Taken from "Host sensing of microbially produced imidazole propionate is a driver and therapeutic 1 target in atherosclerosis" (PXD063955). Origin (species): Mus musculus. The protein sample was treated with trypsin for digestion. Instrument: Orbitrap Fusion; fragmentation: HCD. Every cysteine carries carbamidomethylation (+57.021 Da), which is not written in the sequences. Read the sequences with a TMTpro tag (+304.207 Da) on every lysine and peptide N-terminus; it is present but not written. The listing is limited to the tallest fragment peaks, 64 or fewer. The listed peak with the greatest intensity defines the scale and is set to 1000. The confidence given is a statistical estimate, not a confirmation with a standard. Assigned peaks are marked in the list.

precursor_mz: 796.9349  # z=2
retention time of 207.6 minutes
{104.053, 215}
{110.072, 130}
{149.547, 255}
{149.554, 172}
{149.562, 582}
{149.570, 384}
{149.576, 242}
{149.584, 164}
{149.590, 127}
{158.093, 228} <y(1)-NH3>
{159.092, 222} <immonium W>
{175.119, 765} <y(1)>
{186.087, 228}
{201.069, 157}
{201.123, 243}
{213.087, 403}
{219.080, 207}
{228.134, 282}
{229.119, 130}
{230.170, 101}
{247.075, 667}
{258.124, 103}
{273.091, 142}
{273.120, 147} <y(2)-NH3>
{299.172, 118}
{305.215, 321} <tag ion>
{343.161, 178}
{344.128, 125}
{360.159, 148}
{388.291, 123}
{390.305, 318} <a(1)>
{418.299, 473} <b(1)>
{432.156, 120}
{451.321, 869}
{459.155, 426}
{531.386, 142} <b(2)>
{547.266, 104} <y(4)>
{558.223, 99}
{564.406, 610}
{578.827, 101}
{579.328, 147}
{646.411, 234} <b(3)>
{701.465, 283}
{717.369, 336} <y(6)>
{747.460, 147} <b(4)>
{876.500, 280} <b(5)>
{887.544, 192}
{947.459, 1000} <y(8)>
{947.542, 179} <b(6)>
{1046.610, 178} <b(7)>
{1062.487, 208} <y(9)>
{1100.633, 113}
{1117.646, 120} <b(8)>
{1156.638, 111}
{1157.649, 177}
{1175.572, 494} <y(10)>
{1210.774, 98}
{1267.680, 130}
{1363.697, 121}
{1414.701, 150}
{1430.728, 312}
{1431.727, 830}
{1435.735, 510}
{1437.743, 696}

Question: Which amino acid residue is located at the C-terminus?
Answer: R (arginine).

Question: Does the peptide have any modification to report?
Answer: No modification to report.

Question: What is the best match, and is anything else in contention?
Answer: ILDTEAVAWDR
Probability: 99%

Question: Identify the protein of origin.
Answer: DNA ligase 1 (Lig1, P37913), residues 615 to 625.

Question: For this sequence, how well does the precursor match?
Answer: The calculated m/z comes out at 796.9338, for an error of +1.4 ppm.

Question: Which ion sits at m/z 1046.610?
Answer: That's b(7) at m/z 1046.610, in other words the first 7 residues (ILDTEAV), charge 1+.